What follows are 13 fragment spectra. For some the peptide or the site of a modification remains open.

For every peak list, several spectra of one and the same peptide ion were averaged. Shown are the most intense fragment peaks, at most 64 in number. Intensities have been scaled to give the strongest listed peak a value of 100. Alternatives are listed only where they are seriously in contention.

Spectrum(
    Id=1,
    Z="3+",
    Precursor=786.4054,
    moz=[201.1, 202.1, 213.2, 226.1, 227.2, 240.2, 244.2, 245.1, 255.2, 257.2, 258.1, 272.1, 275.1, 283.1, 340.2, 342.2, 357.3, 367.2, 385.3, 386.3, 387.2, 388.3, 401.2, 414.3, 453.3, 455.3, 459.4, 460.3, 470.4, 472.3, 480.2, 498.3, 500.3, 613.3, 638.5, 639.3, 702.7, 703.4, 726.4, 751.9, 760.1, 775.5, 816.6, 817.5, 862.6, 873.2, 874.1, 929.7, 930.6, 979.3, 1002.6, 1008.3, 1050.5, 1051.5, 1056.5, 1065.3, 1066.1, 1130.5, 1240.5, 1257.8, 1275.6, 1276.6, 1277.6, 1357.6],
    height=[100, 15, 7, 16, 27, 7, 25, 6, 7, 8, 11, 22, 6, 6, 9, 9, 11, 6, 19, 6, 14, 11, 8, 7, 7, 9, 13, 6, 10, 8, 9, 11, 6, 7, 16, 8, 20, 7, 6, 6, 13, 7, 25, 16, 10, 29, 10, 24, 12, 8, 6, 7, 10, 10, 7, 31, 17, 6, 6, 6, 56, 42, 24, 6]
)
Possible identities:
- DIN(deam)GVLLLDKPQGMSSNDALQK | near certain, 99%
Peak identities:
* 201.1 = a2
* 257.2 = y2-H2O
* 258.1 = y2-NH3
* 275.1 = y2
* 401.2 = b4
* 459.4 = y4
* 472.3 = a5
* 500.3 = b5
* 613.3 = b6
* 638.5 = y12^2+
* 702.7 = y13^2+
* 726.4 = b7
* 760.1 = y14^2+
* 775.5 = y7
* 816.6 = y15^2+
* 862.6 = y8
* 873.2 = y16^2+
* 929.7 = y17^2+
* 979.3 = y18^2+
* 1050.5 = y10
* 1065.3 = y20^2+
* 1275.6 = y12
* 1276.6 = y12 isotope

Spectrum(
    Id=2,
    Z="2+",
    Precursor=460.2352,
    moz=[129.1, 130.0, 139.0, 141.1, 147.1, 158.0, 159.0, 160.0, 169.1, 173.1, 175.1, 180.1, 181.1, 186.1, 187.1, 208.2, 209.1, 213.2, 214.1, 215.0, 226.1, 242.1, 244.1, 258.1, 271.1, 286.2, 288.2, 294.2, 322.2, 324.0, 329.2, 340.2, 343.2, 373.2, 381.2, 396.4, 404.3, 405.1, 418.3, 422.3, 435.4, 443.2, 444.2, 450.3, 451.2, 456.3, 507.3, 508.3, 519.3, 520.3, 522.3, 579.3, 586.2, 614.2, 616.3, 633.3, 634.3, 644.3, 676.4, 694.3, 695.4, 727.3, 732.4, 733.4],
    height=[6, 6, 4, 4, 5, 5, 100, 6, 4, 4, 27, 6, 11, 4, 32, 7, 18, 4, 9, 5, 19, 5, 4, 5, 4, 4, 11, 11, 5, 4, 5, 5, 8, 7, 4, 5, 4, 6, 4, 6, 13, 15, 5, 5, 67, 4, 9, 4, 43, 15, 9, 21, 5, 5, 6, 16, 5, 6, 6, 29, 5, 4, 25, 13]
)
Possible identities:
- QPDGSFIR | near certain, 99%
Peak identities:
* 158.0 = y1-NH3
* 175.1 = y1
* 208.2 = b2-H2O
* 209.1 = b2-NH3
* 226.1 = b2
* 288.2 = y2
* 435.4 = y3
* 451.2 = p-H2O^2+
* 522.3 = y4
* 579.3 = y5
* 614.2 = b6-H2O
* 676.4 = y6-H2O
* 694.3 = y6
* 695.4 = y6 isotope
* 727.3 = b7-H2O

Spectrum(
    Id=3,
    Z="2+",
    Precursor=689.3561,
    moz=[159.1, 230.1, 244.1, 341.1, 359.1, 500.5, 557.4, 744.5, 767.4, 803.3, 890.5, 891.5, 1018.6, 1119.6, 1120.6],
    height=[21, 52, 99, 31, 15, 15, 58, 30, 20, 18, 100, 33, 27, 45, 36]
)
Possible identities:
- EETQFWLVTPK | near certain, 99%
Peak identities:
* 159.1 = Imm-W
* 244.1 = y2
* 557.4 = y5
* 803.3 = b6-H2O
* 890.5 = y7
* 891.5 = y7 isotope
* 1018.6 = y8
* 1119.6 = y9
* 1120.6 = y9 isotope

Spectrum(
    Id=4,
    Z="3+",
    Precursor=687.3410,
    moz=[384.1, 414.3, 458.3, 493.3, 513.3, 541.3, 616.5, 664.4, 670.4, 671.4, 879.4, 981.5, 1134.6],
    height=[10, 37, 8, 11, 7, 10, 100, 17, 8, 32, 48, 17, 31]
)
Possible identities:
- NWLTADGAPGPTGTGGFIAEK | very likely, 90%
Peak identities:
* 414.3 = b3
* 616.5 = y13^2+
* 664.4 = y6
* 670.4 = b14^2+
* 671.4 = y15-H2O^2+
* 879.4 = y9
* 1134.6 = y12

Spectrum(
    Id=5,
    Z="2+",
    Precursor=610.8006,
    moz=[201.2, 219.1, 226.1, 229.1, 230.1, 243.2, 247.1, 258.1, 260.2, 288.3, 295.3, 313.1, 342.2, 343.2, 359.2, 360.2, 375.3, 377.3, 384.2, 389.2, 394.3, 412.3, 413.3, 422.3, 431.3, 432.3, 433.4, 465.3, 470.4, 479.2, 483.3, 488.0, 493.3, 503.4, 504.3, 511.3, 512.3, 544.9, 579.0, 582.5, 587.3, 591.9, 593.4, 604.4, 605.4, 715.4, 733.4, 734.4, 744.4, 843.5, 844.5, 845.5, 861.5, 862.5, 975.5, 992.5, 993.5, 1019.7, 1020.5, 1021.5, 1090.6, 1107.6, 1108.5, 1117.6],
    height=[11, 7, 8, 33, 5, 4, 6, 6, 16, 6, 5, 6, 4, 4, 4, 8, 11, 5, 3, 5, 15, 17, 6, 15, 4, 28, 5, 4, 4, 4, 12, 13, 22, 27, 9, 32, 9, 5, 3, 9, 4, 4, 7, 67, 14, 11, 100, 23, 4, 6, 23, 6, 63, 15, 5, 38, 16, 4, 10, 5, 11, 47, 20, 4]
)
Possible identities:
- IDMQETAGSLR | near certain, 99%
Peak identities:
* 201.2 = a2
* 229.1 = b2
* 288.3 = y2
* 342.2 = b3-H2O
* 343.2 = b3-NH3
* 360.2 = b3
* 375.3 = y3
* 422.3 = y8-H2O^2+
* 431.3 = y8^2+
* 432.3 = y4
* 433.4 = y4 isotope
* 470.4 = b4-H2O
* 503.4 = y5
* 504.3 = y5 isotope
* 587.3 = y6-NH3
* 604.4 = y6
* 605.4 = y6 isotope
* 715.4 = y7-H2O
* 733.4 = y7
* 734.4 = y7 isotope
* 843.5 = y8-H2O
* 844.5 = y8-NH3
* 845.5 = y8-NH3 isotope
* 861.5 = y8
* 862.5 = y8 isotope
* 975.5 = y9-NH3
* 992.5 = y9
* 993.5 = y9 isotope
* 1090.6 = y10-NH3
* 1107.6 = y10
* 1108.5 = y10 isotope

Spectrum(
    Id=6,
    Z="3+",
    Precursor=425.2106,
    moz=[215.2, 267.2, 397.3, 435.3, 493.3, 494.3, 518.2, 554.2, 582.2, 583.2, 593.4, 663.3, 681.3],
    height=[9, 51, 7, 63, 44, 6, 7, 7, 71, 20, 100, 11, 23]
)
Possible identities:
- EHN(deam)AEVTGFIR | near certain, 99%
Peak identities:
* 267.2 = b2
* 435.3 = y3
* 554.2 = a5
* 582.2 = b5
* 583.2 = b5 isotope
* 593.4 = y5
* 663.3 = b6-H2O
* 681.3 = b6

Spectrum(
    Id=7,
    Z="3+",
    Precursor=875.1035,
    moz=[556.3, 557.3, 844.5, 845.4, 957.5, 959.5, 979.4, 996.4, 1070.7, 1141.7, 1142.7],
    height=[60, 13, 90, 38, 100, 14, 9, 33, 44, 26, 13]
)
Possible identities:
- FTGSETSSQALSSAQAIISSNPGLNR | toss-up, 60%
- other | toss-up, 40%
Peak identities:
* 556.3 = y5
* 557.3 = y5 isotope
* 844.5 = y8
* 845.4 = y8 isotope
* 957.5 = y9
* 979.4 = b10-NH3
* 996.4 = b10
* 1070.7 = y10
* 1141.7 = y11
* 1142.7 = y11 isotope

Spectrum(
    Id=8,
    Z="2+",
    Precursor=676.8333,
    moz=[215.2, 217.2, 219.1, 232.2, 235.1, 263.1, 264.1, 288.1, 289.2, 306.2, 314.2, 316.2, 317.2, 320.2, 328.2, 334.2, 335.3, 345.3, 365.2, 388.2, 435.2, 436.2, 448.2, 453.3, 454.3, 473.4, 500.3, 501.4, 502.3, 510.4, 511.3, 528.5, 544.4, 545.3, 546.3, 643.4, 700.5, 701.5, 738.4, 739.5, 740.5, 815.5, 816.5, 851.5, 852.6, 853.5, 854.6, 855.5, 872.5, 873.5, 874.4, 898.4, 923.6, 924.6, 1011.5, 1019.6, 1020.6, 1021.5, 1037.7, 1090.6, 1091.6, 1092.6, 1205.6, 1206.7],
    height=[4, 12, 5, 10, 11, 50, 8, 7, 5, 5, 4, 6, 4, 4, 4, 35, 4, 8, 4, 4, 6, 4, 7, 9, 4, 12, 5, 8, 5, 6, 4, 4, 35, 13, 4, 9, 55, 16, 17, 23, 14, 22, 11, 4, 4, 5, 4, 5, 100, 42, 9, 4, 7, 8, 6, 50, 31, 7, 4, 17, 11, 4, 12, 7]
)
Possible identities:
- FN(deam)AFGDGVAQLGR | near certain, 99%
Peak identities:
* 215.2 = y2-NH3
* 232.2 = y2
* 235.1 = a2
* 263.1 = b2
* 306.2 = a3
* 316.2 = b3-H2O
* 328.2 = y3-NH3
* 334.2 = b3
* 345.3 = y3
* 453.3 = a4
* 473.4 = y4
* 544.4 = y5
* 545.3 = y5 isotope
* 643.4 = y6
* 700.5 = y7
* 701.5 = y7 isotope
* 815.5 = y8
* 816.5 = y8 isotope
* 855.5 = y9-NH3
* 872.5 = y9
* 873.5 = y9 isotope
* 1019.6 = y10
* 1020.6 = y10 isotope
* 1090.6 = y11
* 1091.6 = y11 isotope
* 1205.6 = y12
* 1206.7 = y12 isotope

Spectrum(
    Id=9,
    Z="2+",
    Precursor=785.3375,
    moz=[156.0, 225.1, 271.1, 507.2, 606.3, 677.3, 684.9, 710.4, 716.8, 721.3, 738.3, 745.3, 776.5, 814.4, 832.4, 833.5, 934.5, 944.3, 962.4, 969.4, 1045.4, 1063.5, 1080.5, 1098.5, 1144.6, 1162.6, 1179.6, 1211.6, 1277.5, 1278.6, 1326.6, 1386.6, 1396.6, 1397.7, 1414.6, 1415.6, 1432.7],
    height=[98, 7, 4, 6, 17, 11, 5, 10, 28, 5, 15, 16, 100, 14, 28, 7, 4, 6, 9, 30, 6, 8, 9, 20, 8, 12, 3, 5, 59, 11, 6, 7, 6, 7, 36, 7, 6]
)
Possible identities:
- NEDIEHSHTVDHH | near certain, 99%
Peak identities:
* 156.0 = y1
* 507.2 = y4
* 606.3 = y10^2+
* 710.4 = a6
* 721.3 = b6-NH3
* 738.3 = b6
* 745.3 = y6
* 776.5 = p-H2O^2+
* 814.4 = y7-H2O
* 832.4 = y7
* 833.5 = y7 isotope
* 934.5 = a8
* 944.3 = b8-H2O
* 962.4 = b8
* 969.4 = y8
* 1045.4 = b9-H2O
* 1063.5 = b9
* 1080.5 = y9-H2O
* 1098.5 = y9
* 1144.6 = b10-H2O
* 1162.6 = b10
* 1211.6 = y10
* 1277.5 = b11
* 1278.6 = b11 isotope
* 1326.6 = y11
* 1386.6 = a12
* 1396.6 = b12-H2O
* 1397.7 = b12-NH3
* 1414.6 = b12
* 1415.6 = b12 isotope

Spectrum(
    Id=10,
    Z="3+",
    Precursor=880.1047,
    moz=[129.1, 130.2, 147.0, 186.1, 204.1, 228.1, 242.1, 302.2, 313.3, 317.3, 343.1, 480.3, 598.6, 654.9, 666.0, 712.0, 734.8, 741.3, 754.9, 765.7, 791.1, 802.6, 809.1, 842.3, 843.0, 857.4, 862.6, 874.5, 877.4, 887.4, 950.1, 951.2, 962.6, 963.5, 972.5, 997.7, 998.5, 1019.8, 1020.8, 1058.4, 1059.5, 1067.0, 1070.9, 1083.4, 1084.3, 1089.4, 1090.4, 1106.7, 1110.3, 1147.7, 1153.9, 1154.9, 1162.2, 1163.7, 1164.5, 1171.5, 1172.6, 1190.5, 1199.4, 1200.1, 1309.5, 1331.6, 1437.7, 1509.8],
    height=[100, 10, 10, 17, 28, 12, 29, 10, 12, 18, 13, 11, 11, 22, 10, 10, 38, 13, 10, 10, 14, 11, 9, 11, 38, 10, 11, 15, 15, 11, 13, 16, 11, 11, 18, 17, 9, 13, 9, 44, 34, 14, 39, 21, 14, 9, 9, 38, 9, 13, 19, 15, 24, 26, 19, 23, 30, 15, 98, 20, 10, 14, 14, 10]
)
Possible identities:
- LKADATDNTSLAEHLSETNFYLGK | near certain, 99%
Peak identities:
* 129.1 = y1-H2O
* 147.0 = y1
* 186.1 = y2-H2O
* 204.1 = y2
* 242.1 = b2
* 313.3 = b3
* 317.3 = y3
* 480.3 = y4
* 654.9 = y11^2+
* 666.0 = b13^2+
* 734.8 = b14^2+
* 741.3 = y6
* 754.9 = y13^2+
* 791.1 = b15^2+
* 842.3 = y7
* 874.5 = p-H2O^3+
* 962.6 = y17^2+
* 997.7 = b19-H2O^2+
* 1019.8 = y18^2+
* 1058.4 = y9
* 1059.5 = y9 isotope
* 1070.9 = y19^2+
* 1163.7 = y21^2+
* 1171.5 = y10
* 1199.4 = y22^2+
* 1437.7 = y12

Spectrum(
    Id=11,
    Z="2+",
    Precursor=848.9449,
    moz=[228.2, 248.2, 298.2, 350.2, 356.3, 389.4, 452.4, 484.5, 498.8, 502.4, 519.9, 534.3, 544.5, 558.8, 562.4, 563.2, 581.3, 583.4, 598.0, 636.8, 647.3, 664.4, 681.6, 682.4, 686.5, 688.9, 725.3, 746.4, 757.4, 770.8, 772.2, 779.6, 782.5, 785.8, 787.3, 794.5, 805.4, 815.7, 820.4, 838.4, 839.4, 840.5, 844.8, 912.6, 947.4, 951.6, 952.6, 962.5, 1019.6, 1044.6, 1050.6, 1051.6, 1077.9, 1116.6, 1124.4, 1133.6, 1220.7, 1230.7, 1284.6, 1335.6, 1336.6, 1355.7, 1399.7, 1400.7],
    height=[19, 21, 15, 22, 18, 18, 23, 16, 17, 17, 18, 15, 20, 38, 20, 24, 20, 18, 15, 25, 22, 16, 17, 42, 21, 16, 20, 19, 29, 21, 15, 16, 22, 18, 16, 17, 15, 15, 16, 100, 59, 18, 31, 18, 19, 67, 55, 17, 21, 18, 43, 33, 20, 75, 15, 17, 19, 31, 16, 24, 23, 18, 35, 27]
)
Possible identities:
- ALLN(deam)SM(ox)VIGVTEGFTK | near certain, 99%
Peak identities:
* 248.2 = y2
* 298.2 = b3
* 452.4 = y4
* 581.3 = y5
* 647.3 = b6
* 682.4 = y6
* 746.4 = b7
* 820.4 = y8-H2O
* 838.4 = y8
* 839.4 = y8 isotope
* 951.6 = y9
* 1050.6 = y10
* 1051.6 = y10 isotope
* 1116.6 = b11
* 1284.6 = y12 or b13-H2O
* 1399.7 = y13
* 1400.7 = y13 isotope

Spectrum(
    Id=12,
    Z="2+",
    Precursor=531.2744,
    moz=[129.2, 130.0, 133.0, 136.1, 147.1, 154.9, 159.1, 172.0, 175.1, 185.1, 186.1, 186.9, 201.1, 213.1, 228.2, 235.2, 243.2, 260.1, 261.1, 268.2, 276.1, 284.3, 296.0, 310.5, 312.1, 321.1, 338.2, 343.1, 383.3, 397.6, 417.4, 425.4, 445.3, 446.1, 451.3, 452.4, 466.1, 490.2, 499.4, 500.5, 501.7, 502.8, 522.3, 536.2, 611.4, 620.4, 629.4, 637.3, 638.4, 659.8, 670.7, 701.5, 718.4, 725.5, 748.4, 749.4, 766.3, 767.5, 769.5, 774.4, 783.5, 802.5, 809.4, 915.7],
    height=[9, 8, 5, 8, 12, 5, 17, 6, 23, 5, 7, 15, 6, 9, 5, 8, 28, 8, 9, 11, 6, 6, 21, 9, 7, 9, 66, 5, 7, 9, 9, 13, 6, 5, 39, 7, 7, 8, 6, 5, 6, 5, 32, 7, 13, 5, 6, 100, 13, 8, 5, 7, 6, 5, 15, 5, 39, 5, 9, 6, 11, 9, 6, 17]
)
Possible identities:
- Q(pyro)ALEWIYR | near certain, 99%
Peak identities:
* 136.1 = Imm-Y
* 159.1 = Imm-W
* 175.1 = y1
* 268.2 = a3
* 296.0 = b3
* 321.1 = y2-NH3
* 338.2 = y2
* 451.3 = y3
* 452.4 = y3 isotope
* 522.3 = p-H2O^2+
* 611.4 = b5
* 637.3 = y4
* 638.4 = y4 isotope
* 748.4 = y5-H2O
* 766.3 = y5
* 767.5 = y5 isotope

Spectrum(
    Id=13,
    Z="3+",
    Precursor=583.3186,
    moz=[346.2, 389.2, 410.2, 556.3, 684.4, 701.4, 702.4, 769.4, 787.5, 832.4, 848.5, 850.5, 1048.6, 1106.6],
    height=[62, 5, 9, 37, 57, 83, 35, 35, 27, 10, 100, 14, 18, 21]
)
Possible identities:
- IAIVN(deam)MGSLFQQVAQK | very likely, 90%
Peak identities:
* 346.2 = y3
* 556.3 = y5-NH3
* 684.4 = y6-NH3
* 701.4 = y6
* 702.4 = y6 isotope
* 769.4 = b8-H2O
* 787.5 = b8
* 848.5 = y7
* 1048.6 = y9

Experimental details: The sample was prepared from Escherichia coli. For these spectra the fragmentation method was HCD. Fragment m/z values are accurate only to about 0.5.